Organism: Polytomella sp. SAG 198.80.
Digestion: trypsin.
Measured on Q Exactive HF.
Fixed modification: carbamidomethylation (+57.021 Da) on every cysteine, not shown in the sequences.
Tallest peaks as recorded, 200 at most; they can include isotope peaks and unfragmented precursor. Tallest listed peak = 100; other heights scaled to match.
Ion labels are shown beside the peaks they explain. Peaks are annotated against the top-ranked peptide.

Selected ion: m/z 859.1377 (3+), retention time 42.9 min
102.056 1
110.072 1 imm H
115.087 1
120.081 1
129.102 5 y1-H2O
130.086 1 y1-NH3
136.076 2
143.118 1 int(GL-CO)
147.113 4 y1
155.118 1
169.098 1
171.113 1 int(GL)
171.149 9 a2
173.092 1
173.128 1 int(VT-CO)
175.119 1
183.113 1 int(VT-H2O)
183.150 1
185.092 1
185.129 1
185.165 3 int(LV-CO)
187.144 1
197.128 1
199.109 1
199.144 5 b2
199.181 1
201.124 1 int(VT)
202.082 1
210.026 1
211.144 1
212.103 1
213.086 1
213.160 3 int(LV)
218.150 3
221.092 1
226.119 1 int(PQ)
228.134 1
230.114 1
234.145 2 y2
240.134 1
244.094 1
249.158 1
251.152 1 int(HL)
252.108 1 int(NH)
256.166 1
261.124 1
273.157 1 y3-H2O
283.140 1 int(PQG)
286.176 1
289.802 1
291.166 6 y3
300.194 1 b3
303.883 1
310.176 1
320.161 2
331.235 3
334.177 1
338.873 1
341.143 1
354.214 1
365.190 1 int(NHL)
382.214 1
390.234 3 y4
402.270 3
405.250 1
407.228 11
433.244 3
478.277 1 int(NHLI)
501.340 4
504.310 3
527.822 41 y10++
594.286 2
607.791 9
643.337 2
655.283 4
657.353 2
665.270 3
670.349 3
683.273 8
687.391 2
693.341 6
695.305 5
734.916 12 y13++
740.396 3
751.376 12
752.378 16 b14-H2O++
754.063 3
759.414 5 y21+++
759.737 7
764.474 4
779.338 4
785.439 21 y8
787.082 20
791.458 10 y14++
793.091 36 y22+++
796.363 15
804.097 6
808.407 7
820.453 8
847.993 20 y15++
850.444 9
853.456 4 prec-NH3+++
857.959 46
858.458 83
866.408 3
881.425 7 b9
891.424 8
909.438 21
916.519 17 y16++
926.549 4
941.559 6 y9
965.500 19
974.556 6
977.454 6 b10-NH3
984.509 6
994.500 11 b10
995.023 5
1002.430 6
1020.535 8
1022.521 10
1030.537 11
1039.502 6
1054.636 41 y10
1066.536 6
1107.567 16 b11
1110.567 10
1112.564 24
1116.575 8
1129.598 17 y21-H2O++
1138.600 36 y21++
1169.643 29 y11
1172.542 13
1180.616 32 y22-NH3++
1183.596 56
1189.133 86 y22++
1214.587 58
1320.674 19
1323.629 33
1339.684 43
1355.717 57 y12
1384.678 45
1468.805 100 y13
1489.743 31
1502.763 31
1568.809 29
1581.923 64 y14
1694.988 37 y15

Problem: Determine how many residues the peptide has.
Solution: Peptide length = 24 residues.

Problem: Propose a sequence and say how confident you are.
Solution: VVTGGTDNHLILWDLRPQGLVGSK (prob. 0.99)